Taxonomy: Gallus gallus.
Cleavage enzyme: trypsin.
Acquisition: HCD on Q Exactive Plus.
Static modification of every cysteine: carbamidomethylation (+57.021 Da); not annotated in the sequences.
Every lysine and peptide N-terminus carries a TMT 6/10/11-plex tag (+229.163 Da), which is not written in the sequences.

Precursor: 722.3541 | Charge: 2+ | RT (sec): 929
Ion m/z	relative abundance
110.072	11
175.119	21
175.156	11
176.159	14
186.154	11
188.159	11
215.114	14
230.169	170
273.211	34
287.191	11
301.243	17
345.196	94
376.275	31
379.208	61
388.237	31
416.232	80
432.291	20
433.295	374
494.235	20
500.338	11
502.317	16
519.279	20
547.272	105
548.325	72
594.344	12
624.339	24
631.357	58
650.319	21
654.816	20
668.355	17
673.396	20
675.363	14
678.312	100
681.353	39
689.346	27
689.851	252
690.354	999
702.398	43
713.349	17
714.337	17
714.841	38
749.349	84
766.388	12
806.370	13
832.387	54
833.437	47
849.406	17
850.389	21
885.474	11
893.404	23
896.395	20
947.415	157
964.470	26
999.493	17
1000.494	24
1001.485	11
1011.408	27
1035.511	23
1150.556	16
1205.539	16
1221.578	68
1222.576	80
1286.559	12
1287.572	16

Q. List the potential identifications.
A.
  DAMMAM(ox)N(deam)GK | 99%

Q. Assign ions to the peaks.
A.
* 230.169 = intact tag
* 345.196 = b1
* 376.275 = y1
* 388.237 = a2
* 416.232 = b2
* 433.295 = y2
* 519.279 = a3
* 547.272 = b3
* 548.325 = y3
* 631.357 = y4-CH4SO
* 650.319 = a4
* 678.312 = b4
* 690.354 = precursor-CH4SO^2+
* 702.398 = y5-CH4SO
* 713.349 = precursor-H2O^2+
* 749.349 = b5
* 766.388 = y5
* 832.387 = b6-CH4SO
* 833.437 = y6-CH4SO
* 947.415 = b7-CH4SO
* 964.470 = y7-CH4SO
* 1011.408 = b7
* 1035.511 = y8-CH4SO

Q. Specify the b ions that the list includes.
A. b1, b2, b3, b4, b5 and b7.

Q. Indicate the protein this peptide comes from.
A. RNA binding motif (RNP1, RRM) protein 3 (RBM3, A0A8V1AH21), residues 62 to 70; the same sequence is also encoded elsewhere (other genes: 1).

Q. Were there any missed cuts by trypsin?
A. No, none.

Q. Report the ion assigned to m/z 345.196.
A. The identity of the m/z 345.196 peak is b1: the first residue (D), charge 1+.